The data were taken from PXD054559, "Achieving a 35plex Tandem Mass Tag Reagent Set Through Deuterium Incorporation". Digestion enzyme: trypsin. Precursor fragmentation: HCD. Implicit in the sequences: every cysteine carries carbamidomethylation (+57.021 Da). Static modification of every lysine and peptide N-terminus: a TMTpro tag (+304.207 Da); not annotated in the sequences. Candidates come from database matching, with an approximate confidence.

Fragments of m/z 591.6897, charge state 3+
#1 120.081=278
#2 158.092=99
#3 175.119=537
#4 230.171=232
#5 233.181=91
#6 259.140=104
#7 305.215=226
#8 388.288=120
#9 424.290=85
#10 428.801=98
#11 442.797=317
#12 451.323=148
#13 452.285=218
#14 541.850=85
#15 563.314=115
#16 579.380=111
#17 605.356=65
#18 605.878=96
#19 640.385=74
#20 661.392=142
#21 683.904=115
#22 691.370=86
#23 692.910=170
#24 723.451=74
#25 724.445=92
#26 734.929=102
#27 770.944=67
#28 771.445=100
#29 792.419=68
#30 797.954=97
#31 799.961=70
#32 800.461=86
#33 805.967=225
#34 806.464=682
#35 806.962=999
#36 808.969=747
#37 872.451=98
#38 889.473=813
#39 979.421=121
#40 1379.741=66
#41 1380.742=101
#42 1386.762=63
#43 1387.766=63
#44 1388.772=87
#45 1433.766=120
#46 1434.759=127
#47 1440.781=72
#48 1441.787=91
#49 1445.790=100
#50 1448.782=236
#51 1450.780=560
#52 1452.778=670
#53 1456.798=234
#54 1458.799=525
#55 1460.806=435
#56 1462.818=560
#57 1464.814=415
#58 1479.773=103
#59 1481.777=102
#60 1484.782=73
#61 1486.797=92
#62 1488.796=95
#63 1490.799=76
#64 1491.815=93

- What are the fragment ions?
    120.081 imm. F
  158.092 y1-NH3
  175.119 y1
  259.140 y2-NH3
  305.215 intact tag
  424.290 a1
  442.797 b2++
  452.285 b1
  541.850 b4++
  563.314 y5
  605.878 b5++
  640.385 b6-H2O++
  661.392 y9++
  683.904 b7-H2O++
  691.370 y6
  692.910 b7++
  792.419 y7
  799.961 b9++
  800.461 b9++ isotope
  872.451 y8-NH3
  889.473 y8

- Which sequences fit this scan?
  FKPTQSSLTR, probability 99%